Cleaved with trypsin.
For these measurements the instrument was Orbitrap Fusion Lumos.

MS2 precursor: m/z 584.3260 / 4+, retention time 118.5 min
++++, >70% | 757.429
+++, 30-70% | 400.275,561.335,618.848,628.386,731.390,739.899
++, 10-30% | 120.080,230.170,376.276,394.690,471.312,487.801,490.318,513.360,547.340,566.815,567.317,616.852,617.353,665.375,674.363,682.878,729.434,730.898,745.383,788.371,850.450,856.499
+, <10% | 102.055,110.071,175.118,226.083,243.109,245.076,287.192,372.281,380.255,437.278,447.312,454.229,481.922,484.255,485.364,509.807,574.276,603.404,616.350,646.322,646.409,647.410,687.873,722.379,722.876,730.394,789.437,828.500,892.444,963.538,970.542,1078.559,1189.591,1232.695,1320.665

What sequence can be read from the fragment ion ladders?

Charge 4+ and m/z 584.3260 put the neutral mass of the precursor at 2333.275 Da.

The y series goes from the C-terminus, and its starting value is water plus a proton (19.018):
y1 376.276: +357.258 = K(+229.16)
y2 490.318: +114.042 = N
y3 603.404: +113.086 = L/I
Beyond the last y ion, up to the whole peptide (MH+): 1730.88 = a gap, not read here

Series: b; read from: N-terminus; start: a proton (1.007):
b1 287.192: +286.185 = G with the terminal +229.16
b2 400.275: +113.083 = L/I
b3 513.360: +113.085 = L/I
b4 628.386: +115.026 = D
b5 757.429: +129.043 = E
b6 856.499: +99.070 = V
b7 970.542: +114.043 = N

Joining the ladders at b 970.542 and y 603.404: 761.34 = a gap, not read here

Result: (tmt)-GLLDEVN<gap 761.34>LNK(tmt), incomplete where a mass is shown. Leu and Ile weigh the same, so both are written L.

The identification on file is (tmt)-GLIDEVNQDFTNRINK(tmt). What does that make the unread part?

The gap of 761.34 is QDFTNR, calculated 761.346.
Its calculated mass is 2333.275 Da, and the precursor gives 2333.275.

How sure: 99%
Peak assignments: 102.055 is imm. E | 120.080 is imm. F | 230.170 is whole tag | 243.109 is internal NQ | 245.076 is internal DE | 287.192 is b1 | 372.281 is a2 | 376.276 is y1 | 380.255 is y4++ | 400.275 is b2 | 437.278 is y5++ | 485.364 is a3 | 487.801 is y6++ | 490.318 is y2 | 513.360 is b3 | 561.335 is y7++ | 603.404 is y3 | 618.848 is y8++ | 628.386 is b4 | 674.363 is y9-NH3++ | 682.878 is y9++ | 729.434 is a5 | 730.898 is y10-H2O++ | 731.390 is y10-NH3++ | 739.899 is y10++ | 757.429 is b5 | 789.437 is y11++ | 828.500 is a6 | 856.499 is b6 | 970.542 is b7